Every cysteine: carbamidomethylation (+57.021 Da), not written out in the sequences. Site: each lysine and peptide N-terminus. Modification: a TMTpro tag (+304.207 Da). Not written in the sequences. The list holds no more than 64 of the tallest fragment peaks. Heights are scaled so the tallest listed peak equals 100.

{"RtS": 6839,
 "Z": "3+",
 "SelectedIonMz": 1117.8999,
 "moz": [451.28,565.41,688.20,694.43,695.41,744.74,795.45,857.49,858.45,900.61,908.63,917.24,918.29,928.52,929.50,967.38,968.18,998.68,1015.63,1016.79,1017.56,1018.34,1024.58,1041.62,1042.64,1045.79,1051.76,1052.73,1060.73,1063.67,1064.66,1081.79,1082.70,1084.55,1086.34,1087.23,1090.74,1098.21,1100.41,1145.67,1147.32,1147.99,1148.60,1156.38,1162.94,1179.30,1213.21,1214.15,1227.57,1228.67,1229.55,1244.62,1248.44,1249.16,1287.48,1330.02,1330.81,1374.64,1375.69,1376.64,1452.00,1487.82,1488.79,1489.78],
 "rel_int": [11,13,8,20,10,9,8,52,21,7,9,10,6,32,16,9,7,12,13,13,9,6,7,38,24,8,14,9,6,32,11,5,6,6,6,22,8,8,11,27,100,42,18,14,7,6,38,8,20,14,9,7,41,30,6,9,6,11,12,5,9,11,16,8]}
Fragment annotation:
ion	m/z
b17-H2O^2+	1147.32
y4	857.49
b19^2+	1248.44
y6	1041.62
y5	928.52
y6 isotope	1042.64
y4 isotope	858.45
b8	1227.57
y3	694.43
y5 isotope	929.50
b8 isotope	1228.67
b17^2+	1156.38
b6	1015.63
y2	565.41
b9 isotope	1375.69
b14^2+	998.68
b9	1374.64
y1	451.28
b10	1487.82
y3 isotope	695.41
b13^2+	917.24
b20^2+	1330.02
b5	900.61
y6-NH3	1024.58
Top hit: M(ox)YGDLDVLFLTDEYDTVLAYENK (confident)
Formula: C140[13C]14H233N27[15N]4O49S; Error: +0.4 ppm; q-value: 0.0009; Protein match: Putative E3 ubiquitin-protein ligase UBR7 (UBR7, Q8N806); Protein positions: 322-344; Protein's organism: Homo sapiens; Precursor neutral mass: 3350.678 Da; Order not shown by the fragments: M1-L5, V7-L8, T11-E13, D15-V17

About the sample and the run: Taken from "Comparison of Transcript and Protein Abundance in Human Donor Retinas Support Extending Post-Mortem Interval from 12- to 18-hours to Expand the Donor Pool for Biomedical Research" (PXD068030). Source organism: Homo sapiens. Sample conditions: material: retina (macular punch inferior to fovea); mixed in multiplex: post-mortem interval 12 h and 18 h, 7 donors; fraction: high pH fraction 26% acetonitrile. Digestion of the proteins employed trypsin. MS/MS on Orbitrap Eclipse, fragmentation by CID. Fragment m/z values are accurate only to about 0.5.